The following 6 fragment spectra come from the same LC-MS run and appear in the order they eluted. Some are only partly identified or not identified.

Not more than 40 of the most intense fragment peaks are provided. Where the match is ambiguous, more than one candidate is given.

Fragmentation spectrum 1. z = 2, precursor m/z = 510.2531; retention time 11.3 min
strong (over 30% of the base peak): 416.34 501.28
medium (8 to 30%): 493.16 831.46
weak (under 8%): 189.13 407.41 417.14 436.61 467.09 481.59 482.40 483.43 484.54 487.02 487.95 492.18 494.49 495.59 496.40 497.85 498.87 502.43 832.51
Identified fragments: nothing assigned
Putative peptide: unknown

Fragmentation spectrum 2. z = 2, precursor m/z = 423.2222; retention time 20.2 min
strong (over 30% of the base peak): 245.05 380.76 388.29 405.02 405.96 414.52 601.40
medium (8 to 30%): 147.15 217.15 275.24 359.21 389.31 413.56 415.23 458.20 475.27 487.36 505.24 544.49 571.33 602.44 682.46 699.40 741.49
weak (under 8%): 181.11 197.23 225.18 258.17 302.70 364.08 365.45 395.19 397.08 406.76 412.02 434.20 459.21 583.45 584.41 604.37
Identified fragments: y1 147.15, y2 275.24, y3 388.29, y4 487.36, y5 601.40, b2 245.05, b3 359.21, b4 458.20, b5 571.33, b6 699.40, y2-NH3 258.17, y5-H2O 583.45, y5-NH3 584.41, a2 217.15, precursor-H2O++ 414.52, y3 isotope 389.31, b4 isotope 459.21, y5 isotope 602.44
Putative peptide: DENVIQK
Estimated confidence: 95%

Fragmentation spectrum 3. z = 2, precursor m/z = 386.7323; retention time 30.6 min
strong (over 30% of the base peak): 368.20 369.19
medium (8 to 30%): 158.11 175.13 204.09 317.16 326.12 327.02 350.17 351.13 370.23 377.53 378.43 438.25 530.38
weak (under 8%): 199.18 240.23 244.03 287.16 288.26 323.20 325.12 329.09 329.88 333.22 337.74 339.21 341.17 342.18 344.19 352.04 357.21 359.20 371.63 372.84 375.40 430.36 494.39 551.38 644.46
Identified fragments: nothing assigned
Putative peptide: unidentified

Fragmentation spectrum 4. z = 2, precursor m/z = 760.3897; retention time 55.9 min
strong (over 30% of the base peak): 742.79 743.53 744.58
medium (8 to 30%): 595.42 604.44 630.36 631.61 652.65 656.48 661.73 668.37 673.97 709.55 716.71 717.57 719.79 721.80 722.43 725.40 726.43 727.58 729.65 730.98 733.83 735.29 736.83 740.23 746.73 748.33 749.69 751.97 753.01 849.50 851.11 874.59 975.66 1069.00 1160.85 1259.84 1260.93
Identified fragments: nothing assigned
Putative peptide: not identified

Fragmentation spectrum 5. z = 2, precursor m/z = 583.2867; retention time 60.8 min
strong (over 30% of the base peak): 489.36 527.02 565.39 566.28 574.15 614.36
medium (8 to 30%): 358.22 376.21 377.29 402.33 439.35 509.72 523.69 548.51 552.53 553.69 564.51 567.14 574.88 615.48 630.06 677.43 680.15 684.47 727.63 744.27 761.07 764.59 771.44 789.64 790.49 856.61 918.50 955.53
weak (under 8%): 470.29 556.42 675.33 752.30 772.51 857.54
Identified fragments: nothing assigned
Putative peptide: no confident match

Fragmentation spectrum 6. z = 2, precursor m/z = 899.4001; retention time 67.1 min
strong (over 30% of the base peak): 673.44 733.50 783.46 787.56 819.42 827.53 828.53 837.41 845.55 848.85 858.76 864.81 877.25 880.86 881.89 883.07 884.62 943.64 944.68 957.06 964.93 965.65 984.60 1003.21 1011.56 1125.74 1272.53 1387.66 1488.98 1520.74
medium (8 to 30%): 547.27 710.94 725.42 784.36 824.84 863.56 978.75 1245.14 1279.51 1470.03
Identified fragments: y6 783.46, y8 1011.56, y9 1125.74, y10 1272.53, b5 673.44, b6 787.56, y6 isotope 784.36
Putative peptide: M[Oxidation]YTNFNIDFNNFNK
Estimated confidence: 55%

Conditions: Organism(s): Clostridioides difficile 050-P50-2011. The study examines how Clostridioides difficile adapts to iron limitation and what role the ferric uptake regulator Fur plays, using transcriptomics, proteomics and metabolomics. Wild type and a fur mutant were grown in minimal medium with low (0.2 µM) or high (15 µM) iron and harvested in exponential phase. Sample details: material: cells (cytoplasmic proteome); genotype: wild type; treatment: high iron; dose: 15 µM iron; time: exponential growth phase; medium: Clostridium difficile minimal medium (CDMM). enzyme=trypsin. MS instrument: LTQ Orbitrap Elite | fragmentation: CID. Fragment masses are of low resolution, good to about 0.5 m/z.